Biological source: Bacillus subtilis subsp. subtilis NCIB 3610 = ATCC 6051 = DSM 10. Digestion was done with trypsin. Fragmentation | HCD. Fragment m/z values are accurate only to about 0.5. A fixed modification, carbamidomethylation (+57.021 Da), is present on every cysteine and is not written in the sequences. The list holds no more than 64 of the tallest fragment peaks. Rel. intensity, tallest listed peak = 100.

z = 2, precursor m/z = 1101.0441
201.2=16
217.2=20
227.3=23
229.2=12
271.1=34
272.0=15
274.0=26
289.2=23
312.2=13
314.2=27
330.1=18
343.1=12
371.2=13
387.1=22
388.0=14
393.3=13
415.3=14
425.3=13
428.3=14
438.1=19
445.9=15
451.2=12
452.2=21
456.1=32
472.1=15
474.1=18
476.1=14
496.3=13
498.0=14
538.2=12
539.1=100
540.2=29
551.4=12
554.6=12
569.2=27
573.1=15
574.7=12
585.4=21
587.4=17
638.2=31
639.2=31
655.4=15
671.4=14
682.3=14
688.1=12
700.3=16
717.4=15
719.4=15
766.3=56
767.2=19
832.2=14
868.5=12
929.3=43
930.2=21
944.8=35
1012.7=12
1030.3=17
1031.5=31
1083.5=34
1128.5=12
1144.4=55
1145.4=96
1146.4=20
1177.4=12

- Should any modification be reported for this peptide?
  No.

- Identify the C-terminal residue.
  R, arginine.

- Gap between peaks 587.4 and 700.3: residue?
  The gap is 112.9, which matches leucine or isoleucine (L/I), residue mass 113.1.

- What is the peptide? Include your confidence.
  {"LISEGSLEDINTYQVSYNR": "99%"}

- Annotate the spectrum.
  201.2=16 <unassigned>
217.2=20 <unassigned>
227.3=23 <b2+>
229.2=12 <unassigned>
271.1=34 <y2-H2O+>
272.0=15 <unassigned>
274.0=26 <unassigned>
289.2=23 <y2+>
312.2=13 <unassigned>
314.2=27 <b3+>
330.1=18 <unassigned>
343.1=12 <unassigned>
371.2=13 <unassigned>
387.1=22 <unassigned>
388.0=14 <unassigned>
393.3=13 <unassigned>
415.3=14 <unassigned>
425.3=13 <b4-H2O+>
428.3=14 <unassigned>
438.1=19 <unassigned>
445.9=15 <unassigned>
451.2=12 <unassigned>
452.2=21 <y3+>
456.1=32 <unassigned>
472.1=15 <a5+>
474.1=18 <unassigned>
476.1=14 <unassigned>
496.3=13 <unassigned>
498.0=14 <unassigned>
538.2=12 <unassigned>
539.1=100 <y4+>
540.2=29 <y4+ M+1>
551.4=12 <unassigned>
554.6=12 <unassigned>
569.2=27 <b6-H2O+>
573.1=15 <unassigned>
574.7=12 <unassigned>
585.4=21 <unassigned>
587.4=17 <b6+>
638.2=31 <y5+>
639.2=31 <unassigned>
655.4=15 <unassigned>
671.4=14 <unassigned>
682.3=14 <b7-H2O+>
688.1=12 <unassigned>
700.3=16 <b7+>
717.4=15 <unassigned>
719.4=15 <unassigned>
766.3=56 <y6+>
767.2=19 <y6+ M+1>
832.2=14 <unassigned>
868.5=12 <unassigned>
929.3=43 <y7+>
930.2=21 <y7+ M+1>
944.8=35 <y16++>
1012.7=12 <unassigned>
1030.3=17 <y8+>
1031.5=31 <unassigned>
1083.5=34 <unassigned>
1128.5=12 <unassigned>
1144.4=55 <y9+>
1145.4=96 <unassigned>
1146.4=20 <unassigned>
1177.4=12 <unassigned>